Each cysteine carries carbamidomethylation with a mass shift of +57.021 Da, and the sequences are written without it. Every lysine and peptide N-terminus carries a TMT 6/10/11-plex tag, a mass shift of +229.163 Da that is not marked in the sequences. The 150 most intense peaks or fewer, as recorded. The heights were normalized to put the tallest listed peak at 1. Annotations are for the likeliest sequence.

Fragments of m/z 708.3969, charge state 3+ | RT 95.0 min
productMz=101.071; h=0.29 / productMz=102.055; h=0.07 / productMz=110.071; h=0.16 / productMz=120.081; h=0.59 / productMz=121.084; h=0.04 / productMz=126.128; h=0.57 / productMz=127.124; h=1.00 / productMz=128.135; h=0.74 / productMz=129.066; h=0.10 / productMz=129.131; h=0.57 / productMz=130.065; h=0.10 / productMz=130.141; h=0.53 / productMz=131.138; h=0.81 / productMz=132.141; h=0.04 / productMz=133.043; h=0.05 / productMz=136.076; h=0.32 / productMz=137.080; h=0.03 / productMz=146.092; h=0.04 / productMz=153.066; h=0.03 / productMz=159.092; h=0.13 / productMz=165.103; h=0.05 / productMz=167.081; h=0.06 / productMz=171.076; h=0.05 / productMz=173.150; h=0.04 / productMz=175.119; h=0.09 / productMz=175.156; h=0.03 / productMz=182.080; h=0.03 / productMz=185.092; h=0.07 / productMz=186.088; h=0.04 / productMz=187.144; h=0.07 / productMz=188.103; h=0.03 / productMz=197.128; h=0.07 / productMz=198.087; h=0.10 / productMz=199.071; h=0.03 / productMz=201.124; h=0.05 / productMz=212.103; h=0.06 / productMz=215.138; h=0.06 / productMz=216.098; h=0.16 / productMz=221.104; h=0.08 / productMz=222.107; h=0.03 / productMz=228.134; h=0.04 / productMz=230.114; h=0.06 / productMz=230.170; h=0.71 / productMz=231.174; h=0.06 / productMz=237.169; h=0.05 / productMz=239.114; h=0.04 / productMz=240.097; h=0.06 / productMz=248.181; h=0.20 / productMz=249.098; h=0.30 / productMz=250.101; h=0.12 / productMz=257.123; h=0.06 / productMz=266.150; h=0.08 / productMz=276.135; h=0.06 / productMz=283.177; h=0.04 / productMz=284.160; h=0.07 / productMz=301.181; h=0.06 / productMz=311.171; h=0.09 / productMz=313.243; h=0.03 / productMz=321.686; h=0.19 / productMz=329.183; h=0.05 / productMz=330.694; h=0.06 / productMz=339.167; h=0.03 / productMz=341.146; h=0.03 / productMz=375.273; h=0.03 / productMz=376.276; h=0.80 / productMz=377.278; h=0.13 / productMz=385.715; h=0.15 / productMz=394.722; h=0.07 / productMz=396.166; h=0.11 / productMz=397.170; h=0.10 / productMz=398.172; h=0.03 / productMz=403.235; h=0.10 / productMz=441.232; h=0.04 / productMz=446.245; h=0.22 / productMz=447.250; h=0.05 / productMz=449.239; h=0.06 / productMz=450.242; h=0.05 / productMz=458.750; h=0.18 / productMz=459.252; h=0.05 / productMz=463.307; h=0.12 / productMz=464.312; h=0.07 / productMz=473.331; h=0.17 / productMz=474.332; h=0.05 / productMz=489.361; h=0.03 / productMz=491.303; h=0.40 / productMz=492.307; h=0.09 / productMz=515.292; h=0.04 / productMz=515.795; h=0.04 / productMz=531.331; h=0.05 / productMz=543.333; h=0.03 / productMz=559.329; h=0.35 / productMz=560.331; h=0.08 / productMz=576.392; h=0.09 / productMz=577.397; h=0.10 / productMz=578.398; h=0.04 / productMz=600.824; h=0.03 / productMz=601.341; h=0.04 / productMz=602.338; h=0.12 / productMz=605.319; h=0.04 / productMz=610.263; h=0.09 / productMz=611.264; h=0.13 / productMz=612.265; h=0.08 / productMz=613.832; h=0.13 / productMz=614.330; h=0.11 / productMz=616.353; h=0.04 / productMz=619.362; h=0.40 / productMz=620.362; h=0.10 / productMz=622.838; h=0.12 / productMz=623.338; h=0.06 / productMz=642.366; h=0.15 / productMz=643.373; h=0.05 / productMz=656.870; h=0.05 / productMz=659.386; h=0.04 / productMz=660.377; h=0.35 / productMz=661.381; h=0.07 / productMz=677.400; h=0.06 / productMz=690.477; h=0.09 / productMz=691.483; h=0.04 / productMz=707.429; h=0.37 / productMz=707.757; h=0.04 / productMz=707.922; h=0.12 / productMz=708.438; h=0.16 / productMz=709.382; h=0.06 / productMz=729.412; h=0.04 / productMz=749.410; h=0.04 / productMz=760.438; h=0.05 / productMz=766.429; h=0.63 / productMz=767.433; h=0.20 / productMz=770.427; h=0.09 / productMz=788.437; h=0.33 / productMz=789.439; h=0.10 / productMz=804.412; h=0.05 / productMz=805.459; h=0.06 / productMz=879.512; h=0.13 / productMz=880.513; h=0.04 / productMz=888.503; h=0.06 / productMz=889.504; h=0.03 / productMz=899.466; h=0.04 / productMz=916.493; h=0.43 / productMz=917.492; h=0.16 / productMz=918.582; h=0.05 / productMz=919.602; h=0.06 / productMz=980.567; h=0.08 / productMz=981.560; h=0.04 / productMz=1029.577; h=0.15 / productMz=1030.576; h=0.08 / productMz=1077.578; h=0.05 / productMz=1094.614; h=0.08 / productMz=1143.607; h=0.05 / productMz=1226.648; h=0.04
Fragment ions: [(376.276, "y1 +K"), (491.303, "y2 +D"), (619.362, "y3 +Q"), (766.429, "y4 +F"), (879.512, "y5 +L"), (980.567, "y6 +T"), (1094.614, "y7 +N"), (446.245, "b2 +SE"), (559.329, "b3 +L"), (660.377, "b4 +T"), (788.437, "b5 +Q"), (916.493, "b6 +Q"), (1029.577, "b7 +L"), (602.338, "y3-NH3"), (301.181, "y3-H2O 2+"), (749.410, "y4-NH3"), (1077.578, "y7-NH3"), (642.366, "b4-H2O"), (770.427, "b5-H2O"), (899.466, "b6-NH3"), (1226.648, "b9-H2O"), (531.331, "a3"), (760.438, "a5"), (888.503, "a6"), (187.144, "int LT-CO"), (188.103, "int NT-CO"), (197.128, "int LT-H2O"), (198.087, "int NT-H2O"), (212.103, "int TQ-H2O"), (215.138, "int LT"), (216.098, "int NT"), (228.134, "int LN"), (230.114, "int TQ"), (257.123, "int QQ"), (276.135, "int FQ"), (311.171, "int LNT-H2O"), (329.183, "int LNT"), (101.071, "Imm-Q"), (102.055, "Imm-E"), (120.081, "Imm-F"), (230.170, "whole tag"), (126.128, "reporter"), (127.124, "reporter"), (128.135, "reporter"), (129.131, "reporter"), (130.141, "reporter"), (131.138, "reporter"), (121.084, "Imm-F isotope"), (132.141, "reporter isotope"), (231.174, "whole tag isotope"), (377.278, "y1 isotope"), (447.250, "b2 isotope"), (492.307, "y2 isotope"), (560.331, "b3 isotope"), (620.362, "y3 isotope"), (643.373, "b4-H2O isotope"), (661.381, "b4 isotope"), (767.433, "y4 isotope"), (789.439, "b5 isotope"), (880.513, "y5 isotope"), (889.504, "a6 isotope"), (917.492, "b6 isotope"), (1030.576, "b7 isotope")]
Peptide call: SELTQQLNTLFQDK
Chance of being right: 0.99
Elemental formula: C88[13C]8H157N21[15N]2O30
Theoretical neutral mass: 2122.1676 Da
Error: +0.6 ppm
Share of listed intensity explained: 66%
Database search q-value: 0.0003
From protein: Apolipoprotein A-IV (APOA4, Q32PJ2)

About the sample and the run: The origin of the sample is Bos taurus. Recorded for this sample: material: serum; time: 12-24 h after calving; mixed groups: retained placenta and physiologic puerperium samples plus pooled internal standard. Peptides were produced with trypsin as the protease. For these measurements the instrument was Q Exactive.